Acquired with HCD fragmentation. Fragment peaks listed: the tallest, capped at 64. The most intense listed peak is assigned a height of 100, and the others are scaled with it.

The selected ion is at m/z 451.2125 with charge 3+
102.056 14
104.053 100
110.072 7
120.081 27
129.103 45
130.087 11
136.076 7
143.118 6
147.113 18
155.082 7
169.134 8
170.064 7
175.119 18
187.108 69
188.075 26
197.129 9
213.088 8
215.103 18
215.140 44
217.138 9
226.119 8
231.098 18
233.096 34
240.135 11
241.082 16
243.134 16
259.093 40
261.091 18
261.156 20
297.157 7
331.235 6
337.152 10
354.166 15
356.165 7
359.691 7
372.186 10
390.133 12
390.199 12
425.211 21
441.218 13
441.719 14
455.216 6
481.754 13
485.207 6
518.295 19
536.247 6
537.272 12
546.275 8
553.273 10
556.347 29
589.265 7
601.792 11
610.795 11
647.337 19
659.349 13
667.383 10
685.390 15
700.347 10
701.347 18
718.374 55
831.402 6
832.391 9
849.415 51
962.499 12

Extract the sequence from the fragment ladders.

Taking the precursor at m/z 451.2125 with its charge of 3+, we get a neutral mass of 1350.616 Da.

From the C-terminus, the y series, with water plus one proton (19.018) as its origin:
y1 147.113: +128.095 = K
y2 261.156: +114.043 = N
y3 390.199: +129.043 = E
y4 518.295: +128.096 = K
y5 647.337: +129.042 = E
y6 718.374: +71.037 = A
y7 849.415: +131.041 = M
y8 962.499: +113.084 = L/I
How far from the last y ion to MH+? 389.12 = an unassigned stretch

Take a proton (1.007) as the start and read the b series from the N-terminus:
b2 261.091: +260.084 = a gap that fits E + M (order open)
b3 390.133: +129.042 = E

Sequence with mass gaps: [260.084 Da]ELMAEKENK. Any L could be I.

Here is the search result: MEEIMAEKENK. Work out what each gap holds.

260.084 Da is ME, whose residues add up to 260.083.
Total: 1350.616 Da calculated, 1350.616 Da from the precursor.

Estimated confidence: almost certain
Fragment ions: {"y1": 147.113, "y2": 261.156, "y3": 390.199, "y4": 518.295, "y5": 647.337, "y6": 718.374, "y6++": 359.691, "y7": 849.415, "y7++": 425.211, "y8": 962.499, "y8++": 481.754, "y9++": 546.275, "y10++": 610.795, "b2": 261.091, "b3": 390.133, "y1-H2O": 129.103, "y1-NH3": 130.087, "y3-H2O": 372.186, "y6-NH3": 701.347, "y7-H2O": 831.402, "y7-NH3": 832.391, "y9-H2O++": 537.272, "y10-H2O++": 601.792, "b4-H2O": 485.207, "a2": 233.096, "internal-EI-CO": 215.140, "internal-EE-CO": 231.098, "internal-EE-H2O": 241.082, "internal-EI": 243.134, "internal-EE": 259.093, "immonium E": 102.056, "immonium M": 104.053}